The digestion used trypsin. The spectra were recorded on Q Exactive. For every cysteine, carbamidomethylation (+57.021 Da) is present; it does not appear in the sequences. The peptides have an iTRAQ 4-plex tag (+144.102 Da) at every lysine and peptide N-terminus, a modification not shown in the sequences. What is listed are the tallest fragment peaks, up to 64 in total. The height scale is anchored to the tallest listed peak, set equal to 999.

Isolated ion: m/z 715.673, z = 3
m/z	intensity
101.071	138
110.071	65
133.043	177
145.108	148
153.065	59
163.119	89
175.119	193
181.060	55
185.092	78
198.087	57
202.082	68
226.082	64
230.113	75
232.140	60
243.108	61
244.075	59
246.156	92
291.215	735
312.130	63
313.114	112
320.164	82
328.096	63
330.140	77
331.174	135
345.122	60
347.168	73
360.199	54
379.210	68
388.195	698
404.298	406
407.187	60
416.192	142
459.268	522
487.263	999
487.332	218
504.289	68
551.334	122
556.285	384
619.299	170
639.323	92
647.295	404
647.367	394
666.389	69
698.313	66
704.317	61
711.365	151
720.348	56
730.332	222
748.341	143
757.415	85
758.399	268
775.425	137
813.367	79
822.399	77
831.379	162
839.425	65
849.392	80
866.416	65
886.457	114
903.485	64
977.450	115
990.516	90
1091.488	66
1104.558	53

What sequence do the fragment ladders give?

In neutral form, the 3+ precursor at m/z 715.673 has a mass of 2143.997 Da.

Series: y; read from: C-terminus; start: water plus a proton (19.018):
y1 291.215: +272.197 = K(+144.10)
y2 404.298: +113.083 = L/I
y3 551.334: +147.036 = M(+15.99)
y4 711.365: +160.031 = C(+57.02)
y5 839.425: +128.060 = Q
Subtracting the last y ion from MH+: 1305.58 = residues left unassigned

The b-ion series, read from the N-terminus, with a start of 1.007 (one proton):
b? 331.174: +330.167 = a gap consistent with W, or A + D, or E + G, after taking off the terminal +144.10
b? 388.195: +57.021 = G
b? 487.263: +99.068 = V
b? 647.295: +160.032 = C(+57.02)
b? 748.341: +101.046 = T
b? 849.392: +101.051 = T
b? 977.450: +128.058 = Q
b? 1091.488: +114.038 = N

The complement of y 839.425 lies 215.10 from b 1091.488: a gap consistent with N + T, or Q + S

The steps fix [gap 330.167]GVCTTQN[gap 215.10]QCM[Oxidation]LK, where a mass stands for residues that they leave open. L is written for L/I.

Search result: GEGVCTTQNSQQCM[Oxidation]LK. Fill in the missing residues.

Gap 330.167 -> [iTRAQ4plex]-GE (330.166)
Gap 215.10 -> SQ (215.091)
Calculated mass 2143.990 Da; observed 2143.997 Da.

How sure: confident
Matched peaks: imm. Q at 101.071; imm. C(cam) at 133.043; tag ion at 145.108; internal NS at 202.082; internal TQ at 230.113; internal QN at 243.108; y(1) at 291.215; internal QNS-H2O at 312.130; internal QNS at 330.140; b(2) at 331.174; a(3) at 360.199; b(3) at 388.195; y(2) at 404.298; a(4) at 459.268; b(4) at 487.263; y(3) at 551.334; a(5) at 619.299; b(5) at 647.295; y(4)-CH4SO at 647.367; y(4) at 711.365; a(6) at 720.348; b(6)-H2O at 730.332; b(6) at 748.341; y(5)-CH4SO at 775.425; y(5)-NH3 at 822.399; b(7)-H2O at 831.379; y(5) at 839.425; b(7) at 849.392; y(6)-CH4SO at 903.485; b(8) at 977.450; y(7)-CH4SO at 990.516; b(9) at 1091.488; y(8)-CH4SO at 1104.558